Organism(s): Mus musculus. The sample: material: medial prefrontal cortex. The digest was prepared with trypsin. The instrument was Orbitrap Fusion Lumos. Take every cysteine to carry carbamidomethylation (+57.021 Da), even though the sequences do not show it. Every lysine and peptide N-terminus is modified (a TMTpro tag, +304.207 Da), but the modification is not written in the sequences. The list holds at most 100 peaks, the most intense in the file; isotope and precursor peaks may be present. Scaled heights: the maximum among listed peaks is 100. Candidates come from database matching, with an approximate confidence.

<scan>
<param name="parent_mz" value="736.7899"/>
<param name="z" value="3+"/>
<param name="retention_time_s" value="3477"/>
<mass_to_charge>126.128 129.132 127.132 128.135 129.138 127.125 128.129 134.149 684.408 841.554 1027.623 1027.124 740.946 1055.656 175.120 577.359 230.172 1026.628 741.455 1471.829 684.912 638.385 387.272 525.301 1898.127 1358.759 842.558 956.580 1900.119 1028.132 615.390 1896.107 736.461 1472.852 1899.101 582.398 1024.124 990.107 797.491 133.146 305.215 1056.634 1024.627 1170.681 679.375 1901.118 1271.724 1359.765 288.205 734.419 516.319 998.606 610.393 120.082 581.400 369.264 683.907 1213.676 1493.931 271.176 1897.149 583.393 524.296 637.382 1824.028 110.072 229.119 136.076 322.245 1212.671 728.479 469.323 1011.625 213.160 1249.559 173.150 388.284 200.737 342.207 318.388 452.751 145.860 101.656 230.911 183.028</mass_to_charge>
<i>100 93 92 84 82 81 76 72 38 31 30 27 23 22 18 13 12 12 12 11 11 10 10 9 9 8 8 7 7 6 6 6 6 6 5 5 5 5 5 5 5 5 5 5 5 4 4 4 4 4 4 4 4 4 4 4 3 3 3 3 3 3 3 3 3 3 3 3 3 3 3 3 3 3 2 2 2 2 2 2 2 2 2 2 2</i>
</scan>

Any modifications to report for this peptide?
No, nothing to report.

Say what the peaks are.
- y1+ +R, 175.12
- y2+ +L, 288.21
- y3+ +V, 387.27
- y4+ +E, 516.32
- y5+ +V, 615.39
- y6+ +I, 728.48
- y7+ +L, 841.55
- y8+ +D, 956.58
- y9+ +V, 1055.66
- y10+ +D, 1170.68
- y11+ +T, 1271.72
- y12+ +S, 1358.76
- y13+ +L, 1471.83
- b1++ +K, 369.26
- b3++ +LS, 469.32
- b5++ +TD, 577.36
- b7++ +VD, 684.41
- b8++ +L, 740.95
- b9++ +I, 797.49
- y2-NH3+, 271.18
- int IV, 213.16
- int DL, 229.12
- tag ion, 305.22
- reporter ion, 126.13
- reporter ion, 127.13
- reporter ion, 127.13
- reporter ion, 128.13
- reporter ion, 128.14
- reporter ion, 129.13
- reporter ion, 129.14
- reporter ion, 133.15
- reporter ion, 134.15
- b7++ 13C, 684.91
- y7+ 13C, 842.56
- y12+ 13C, 1359.77

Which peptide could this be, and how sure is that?
KLSTDVDLIVEVLR [99%]